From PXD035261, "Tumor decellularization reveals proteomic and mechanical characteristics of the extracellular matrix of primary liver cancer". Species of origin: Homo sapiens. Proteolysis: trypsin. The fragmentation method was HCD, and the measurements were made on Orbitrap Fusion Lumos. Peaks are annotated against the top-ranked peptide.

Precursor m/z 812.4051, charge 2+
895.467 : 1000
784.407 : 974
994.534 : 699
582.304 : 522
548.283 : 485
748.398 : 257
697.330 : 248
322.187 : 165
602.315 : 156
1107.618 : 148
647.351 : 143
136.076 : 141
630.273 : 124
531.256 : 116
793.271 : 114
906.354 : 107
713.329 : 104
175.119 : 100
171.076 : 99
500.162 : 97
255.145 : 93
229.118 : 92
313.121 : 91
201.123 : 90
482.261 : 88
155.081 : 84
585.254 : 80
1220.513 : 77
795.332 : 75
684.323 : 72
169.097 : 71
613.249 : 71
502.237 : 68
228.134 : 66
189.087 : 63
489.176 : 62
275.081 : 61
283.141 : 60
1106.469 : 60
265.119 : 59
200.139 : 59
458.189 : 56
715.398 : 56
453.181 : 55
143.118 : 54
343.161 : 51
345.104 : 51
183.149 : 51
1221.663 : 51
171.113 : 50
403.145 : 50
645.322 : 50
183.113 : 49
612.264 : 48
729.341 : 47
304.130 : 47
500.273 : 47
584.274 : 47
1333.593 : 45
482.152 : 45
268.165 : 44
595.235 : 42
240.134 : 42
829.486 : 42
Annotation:
b2-H2O 155.081
y1 175.119
int(TV-H2O) 183.113
int(NL-CO) 200.139
int(TV) 201.123
int(NL) 228.134
y2 322.187
int(DNL) 343.161
int(DDN) 345.104
b4 403.145
int(DDNL) 458.189
b5-NH3 500.162
y4-NH3 531.256
y4 548.283
b6-H2O 612.264
b6-NH3 613.249
b6 630.273
y5 647.351
b7 729.341
y6 748.398
y7 895.467
y8 994.534
y9 1107.618
y10 1221.663
ID: ATDDNLVFTVPEFR
Match confidence: 99%
Explained intensity: 49% | Bonds covered: 9 of 13 | Species: Homo sapiens | Precursor neutral mass: 1622.796 Da | Peptide ends: one end was not made by the enzyme